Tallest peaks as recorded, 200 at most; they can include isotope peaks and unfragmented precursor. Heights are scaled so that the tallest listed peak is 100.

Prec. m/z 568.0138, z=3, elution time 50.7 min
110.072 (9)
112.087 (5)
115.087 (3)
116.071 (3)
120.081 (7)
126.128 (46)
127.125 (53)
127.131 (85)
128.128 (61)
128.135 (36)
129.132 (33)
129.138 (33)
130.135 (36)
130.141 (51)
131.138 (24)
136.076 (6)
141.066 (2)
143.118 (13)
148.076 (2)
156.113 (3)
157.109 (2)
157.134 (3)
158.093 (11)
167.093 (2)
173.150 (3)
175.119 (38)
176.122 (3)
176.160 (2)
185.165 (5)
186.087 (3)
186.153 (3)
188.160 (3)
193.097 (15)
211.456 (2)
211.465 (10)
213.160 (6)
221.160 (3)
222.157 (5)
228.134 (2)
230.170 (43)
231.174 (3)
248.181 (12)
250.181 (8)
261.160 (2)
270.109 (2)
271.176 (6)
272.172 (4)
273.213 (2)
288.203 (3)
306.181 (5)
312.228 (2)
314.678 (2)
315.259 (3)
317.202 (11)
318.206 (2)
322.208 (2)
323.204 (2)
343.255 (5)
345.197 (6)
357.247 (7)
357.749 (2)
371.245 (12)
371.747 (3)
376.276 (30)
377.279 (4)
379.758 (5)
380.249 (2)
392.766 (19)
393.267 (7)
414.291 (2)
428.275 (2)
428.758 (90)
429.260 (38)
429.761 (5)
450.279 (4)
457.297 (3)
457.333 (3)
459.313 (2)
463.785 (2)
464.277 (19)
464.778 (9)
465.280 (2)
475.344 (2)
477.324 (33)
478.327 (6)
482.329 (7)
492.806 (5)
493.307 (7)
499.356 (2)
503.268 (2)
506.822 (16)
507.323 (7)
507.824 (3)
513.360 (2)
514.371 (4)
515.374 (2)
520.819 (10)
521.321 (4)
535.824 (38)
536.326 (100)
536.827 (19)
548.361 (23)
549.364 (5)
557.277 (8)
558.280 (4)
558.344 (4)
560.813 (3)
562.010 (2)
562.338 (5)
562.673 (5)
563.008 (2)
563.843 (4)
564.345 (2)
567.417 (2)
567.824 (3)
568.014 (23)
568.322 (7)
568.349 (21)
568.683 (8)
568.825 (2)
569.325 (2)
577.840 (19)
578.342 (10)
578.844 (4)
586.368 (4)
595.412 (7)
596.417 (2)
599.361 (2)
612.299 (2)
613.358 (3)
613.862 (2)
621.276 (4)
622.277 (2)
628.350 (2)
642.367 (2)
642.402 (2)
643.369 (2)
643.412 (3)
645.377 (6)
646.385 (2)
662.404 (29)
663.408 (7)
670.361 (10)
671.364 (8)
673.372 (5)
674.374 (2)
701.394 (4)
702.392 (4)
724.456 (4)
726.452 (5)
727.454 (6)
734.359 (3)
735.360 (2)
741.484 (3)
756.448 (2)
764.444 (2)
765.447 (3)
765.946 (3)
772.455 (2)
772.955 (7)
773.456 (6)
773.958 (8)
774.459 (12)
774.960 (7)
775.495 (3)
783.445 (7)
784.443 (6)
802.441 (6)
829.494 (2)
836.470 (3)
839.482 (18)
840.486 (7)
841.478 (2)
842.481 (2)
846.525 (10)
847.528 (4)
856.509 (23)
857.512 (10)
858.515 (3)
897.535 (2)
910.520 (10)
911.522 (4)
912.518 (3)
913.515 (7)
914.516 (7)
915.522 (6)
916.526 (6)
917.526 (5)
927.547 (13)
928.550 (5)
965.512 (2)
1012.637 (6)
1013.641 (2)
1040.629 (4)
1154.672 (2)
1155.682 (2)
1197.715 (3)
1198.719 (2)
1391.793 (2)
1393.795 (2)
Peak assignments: y1 +K[TMT6plex] = 376.28, y2 +T = 477.32, y3 +A = 548.36, y4 +N = 662.40, y5 +I = 775.50, y6 +A = 846.53, b1 +[TMT6plex]-L = 343.26, b2 +R = 499.36, b2(2+) = 250.18, b4 +LE = 741.48, b4(2+) = 371.25, b5 +D = 856.51, b5(2+) = 428.76, b6 +A = 927.55, b6(2+) = 464.28, b7 +I = 1040.63, b7(2+) = 520.82, b8 +N = 1154.67, b8(2+) = 577.84, b9(2+) +A = 613.36, y2-18 = 459.31, y4-17 = 645.38, y6-17 = 829.49, b2-17 = 482.33, b3-17 = 595.41, b4-17 = 724.46, b5-17 = 839.48, b6-17 = 910.52, a1 = 315.26, a7 = 1012.64, precursor-18(3+) = 562.01, precursor-17(3+) = 562.34, precursor(3+) = 568.01, immonium R-17 = 112.09, whole tag = 230.17, reporter = 126.13, reporter = 127.13, reporter = 127.13, reporter = 128.13, reporter = 128.14, reporter = 129.13, reporter = 129.14, reporter = 130.14, reporter = 130.14, reporter = 131.14, whole tag isotope = 231.17, b4(2+) isotope = 371.75, y1 isotope = 377.28, b5(2+) isotope = 429.26, b5(2+) 2nd isotope = 429.76, b6(2+) isotope = 464.78, b6(2+) 2nd isotope = 465.28, y2 isotope = 478.33, b7(2+) isotope = 521.32, y3 isotope = 549.36, precursor-17(3+) isotope = 562.67, precursor-17(3+) 2nd isotope = 563.01, precursor(3+) isotope = 568.35, precursor(3+) 2nd isotope = 568.68, b8(2+) isotope = 578.34, b8(2+) 2nd isotope = 578.84, b3-17 isotope = 596.42, b9(2+) isotope = 613.86, y4-17 isotope = 646.39, y4 isotope = 663.41, b5-17 isotope = 840.49, y6 isotope = 847.53, b5 isotope = 857.51, b5 2nd isotope = 858.52, b6-17 isotope = 911.52, b6-17 2nd isotope = 912.52, b6 isotope = 928.55, a7 isotope = 1013.64, b8 isotope = 1155.68
Candidate: [TMT6plex]-LRLEDAINATK[TMT6plex]
P(correct): 0.99
Elemental formula: C69[13C]8H134N18[15N]2O22
Theoretical neutral mass: 1701.0191 Da
Explained intensity: 61%
Bonds covered: 9 of 10
Looks chimeric with: [TMT6plex]-DM[Oxidation]EIILR (2+, m/z 567.82): y1 = 175.12, y2 = 288.20, y4 = 514.37, b3 = 621.28, y5 = 643.41, b4 = 734.36

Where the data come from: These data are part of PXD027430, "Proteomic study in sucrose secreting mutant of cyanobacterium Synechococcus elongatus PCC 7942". The sample was prepared from Synechococcus elongatus PCC 7942 = FACHB-805. Protein pellets digested with trypsin in ammonium bicarbonate/trifluoroethanol after TCEP/iodoacetamide; C18 StageTip cleanup; TMT labelling, pooled, SepPak cleanup; nanoLC C18 125 min gradient; Q Exactive HF-X, top-10 HCD. Experimental condition: strain: PCC 7942. The proteins had been digested by trypsin.